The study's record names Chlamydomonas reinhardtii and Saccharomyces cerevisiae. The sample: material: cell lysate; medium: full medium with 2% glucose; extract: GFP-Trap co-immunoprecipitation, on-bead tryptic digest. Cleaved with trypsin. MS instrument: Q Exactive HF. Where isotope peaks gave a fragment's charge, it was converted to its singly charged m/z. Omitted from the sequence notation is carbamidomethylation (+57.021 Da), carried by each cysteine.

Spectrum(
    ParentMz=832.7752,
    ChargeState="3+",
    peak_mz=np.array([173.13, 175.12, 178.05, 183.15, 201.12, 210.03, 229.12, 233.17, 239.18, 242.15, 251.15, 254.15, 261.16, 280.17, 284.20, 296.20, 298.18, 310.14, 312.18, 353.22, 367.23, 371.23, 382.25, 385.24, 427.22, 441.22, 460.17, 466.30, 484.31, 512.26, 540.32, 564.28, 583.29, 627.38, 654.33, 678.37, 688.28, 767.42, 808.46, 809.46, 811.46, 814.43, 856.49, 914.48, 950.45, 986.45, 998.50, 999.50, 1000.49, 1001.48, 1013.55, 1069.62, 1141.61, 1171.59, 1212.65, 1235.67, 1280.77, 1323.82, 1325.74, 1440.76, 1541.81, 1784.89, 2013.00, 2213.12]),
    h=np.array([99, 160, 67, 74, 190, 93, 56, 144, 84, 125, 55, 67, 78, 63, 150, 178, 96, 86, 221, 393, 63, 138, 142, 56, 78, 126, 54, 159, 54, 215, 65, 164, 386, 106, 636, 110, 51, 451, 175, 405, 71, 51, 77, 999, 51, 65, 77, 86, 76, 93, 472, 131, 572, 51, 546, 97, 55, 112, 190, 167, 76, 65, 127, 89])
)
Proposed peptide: AVLSLLDDQTDLAQVFLAAAEHR [99%]
PTMs: none | Precursor mass error: +0.7 ppm | Explained intensity: 68% | Protein match: Bifunctional purine biosynthetic protein ADE5,7 (ADE57, P07244) | Location: 310-332 | Protein's organism: Saccharomyces cerevisiae | Measured neutral mass: 2495.304 Da | Termini: one end was not made by the enzyme | Stretches of unproven order: A1-L3, D8-Q9
Interpreted peaks:
173.13,int LS-28
175.12,y1
201.12,int LS
229.12,int LD
233.17,int FL-28
261.16,int FL
284.20,b3
312.18,y2
353.22,b4-18
371.23,b4
441.22,y3
466.30,b5-18
484.31,b5
512.26,y4
583.29,y5
654.33,y6
767.42,y7
914.48,y8
950.45,y17(2+)
998.50,y18-17(2+)
1013.55,y9
1141.61,y10
1171.59,b11
1212.65,y11
1325.74,y12
1440.76,y13
1541.81,y14
1784.89,y16
2013.00,y18
2213.12,y20